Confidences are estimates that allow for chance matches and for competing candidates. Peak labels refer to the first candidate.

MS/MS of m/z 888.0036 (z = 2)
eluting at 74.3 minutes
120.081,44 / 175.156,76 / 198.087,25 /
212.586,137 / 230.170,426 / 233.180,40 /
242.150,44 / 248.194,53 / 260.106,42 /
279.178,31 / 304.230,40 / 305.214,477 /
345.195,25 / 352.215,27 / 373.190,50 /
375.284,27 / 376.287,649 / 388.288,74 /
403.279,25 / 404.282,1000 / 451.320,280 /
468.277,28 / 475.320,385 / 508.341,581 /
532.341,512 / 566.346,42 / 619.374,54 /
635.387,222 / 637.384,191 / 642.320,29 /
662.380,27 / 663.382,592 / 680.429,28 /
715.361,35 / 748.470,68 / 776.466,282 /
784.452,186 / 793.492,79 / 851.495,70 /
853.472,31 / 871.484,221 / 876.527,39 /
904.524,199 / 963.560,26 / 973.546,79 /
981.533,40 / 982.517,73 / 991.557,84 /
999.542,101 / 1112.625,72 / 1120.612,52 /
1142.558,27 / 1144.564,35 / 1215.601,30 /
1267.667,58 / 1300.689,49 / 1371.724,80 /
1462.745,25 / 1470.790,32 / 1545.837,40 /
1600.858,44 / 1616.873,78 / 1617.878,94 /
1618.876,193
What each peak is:
* 451.320 = y1 +K[TMTpro]
* 508.341 = y2 +G
* 637.384 = y3 +E
* 784.452 = y4 +F
* 871.484 = y5 +S
* 999.542 = y6 +Q
* 1112.625 = y7 +L
* 1300.689 = y9 +GM
* 1371.724 = y10 +A
* 404.282 = b1 +[TMTpro]-V
* 475.320 = b2 +A
* 532.341 = b3 +G
* 663.382 = b4 +M
* 776.466 = b5 +L
* 904.524 = b6 +Q
* 991.557 = b7 +S
* 1267.667 = b9 +FE
* 619.374 = y3-H2O
* 853.472 = y5-H2O
* 981.533 = y6-H2O
* 982.517 = y6-NH3
* 973.546 = b7-H2O
* 1120.612 = b8-H2O
* 376.287 = a1
* 635.387 = a4
* 748.470 = a5
* 876.527 = a6
* 963.560 = a7
* 242.150 = int. LQ
* 260.106 = int. AGM
* 373.190 = int. MLQ
* 120.081 = imm(F)
* 305.214 = intact tag
Rank 1: [TMTpro]-VAGMLQSFEGK[TMTpro] (99%)
Calculated monoisotopic mass: 1773.9944 Da; Mass error: -1.0 ppm; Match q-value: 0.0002; Taxon: Rattus norvegicus; Neutral mass: 1773.993 Da; Order taken from the database: none

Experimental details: Sample from Rattus norvegicus. The peptides result from digestion with trypsin. MS2 spectra: HCD, acquired on Orbitrap Fusion.